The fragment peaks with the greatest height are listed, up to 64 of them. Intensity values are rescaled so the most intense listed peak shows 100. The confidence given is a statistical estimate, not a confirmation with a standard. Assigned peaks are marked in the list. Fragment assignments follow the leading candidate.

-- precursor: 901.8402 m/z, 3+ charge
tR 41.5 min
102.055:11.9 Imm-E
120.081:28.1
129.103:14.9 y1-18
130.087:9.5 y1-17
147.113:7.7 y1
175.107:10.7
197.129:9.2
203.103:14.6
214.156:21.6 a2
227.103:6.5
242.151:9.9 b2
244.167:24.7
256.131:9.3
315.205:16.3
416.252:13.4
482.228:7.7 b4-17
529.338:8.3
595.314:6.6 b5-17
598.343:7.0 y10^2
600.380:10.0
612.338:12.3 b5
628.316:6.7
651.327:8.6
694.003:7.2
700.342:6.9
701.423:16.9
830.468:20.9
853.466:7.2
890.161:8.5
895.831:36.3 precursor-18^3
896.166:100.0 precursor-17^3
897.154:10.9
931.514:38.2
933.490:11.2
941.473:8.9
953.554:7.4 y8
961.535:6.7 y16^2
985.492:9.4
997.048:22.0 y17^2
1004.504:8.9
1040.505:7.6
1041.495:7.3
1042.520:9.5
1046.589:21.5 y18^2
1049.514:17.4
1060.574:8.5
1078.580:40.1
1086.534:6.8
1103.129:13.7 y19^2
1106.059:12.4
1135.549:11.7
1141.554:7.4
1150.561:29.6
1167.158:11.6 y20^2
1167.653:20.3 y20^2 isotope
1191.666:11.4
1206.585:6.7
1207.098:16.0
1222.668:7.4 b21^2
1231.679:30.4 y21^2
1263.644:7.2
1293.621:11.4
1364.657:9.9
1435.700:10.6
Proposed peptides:
1) QIEQLVALQRVDDEIHAIRSELK, probability 0.90
Mods: none | Formula: C117H199N35O38 | Calculated mass: 2702.4715 Da | Backbone bonds with an ion: 10 of 22 | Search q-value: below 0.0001 | Neutral mass: 2702.499 Da | Stretches of unproven order: Q1-I2, L8-D13, E14-I15, H16-E21
Probably co-isolated: TTPEGSIKPFEGKPEAGDLESELLFTETALTAPK, 4+, precursor 901.72. Ions: b2 (203.103) | y2 (244.167) | y3 (315.205) | y4 (416.252) | y5 (529.338) | y7 (701.423) | y8 (830.468) | y9 (931.514) | y10 (1078.580) | y11 (1191.666)

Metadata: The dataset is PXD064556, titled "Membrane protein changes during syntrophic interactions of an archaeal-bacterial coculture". Species listed for the study: Nitratidesulfovibrio vulgaris str. Hildenborough and Methanococcus maripaludis S2. Sample conditions: material: whole cells; medium: CCMA medium, anaerobic, 37 °C; time: stationary phase. The protease used was trypsin. Tandem mass spectra were obtained on Orbitrap Exploris 480 by means of HCD fragmentation.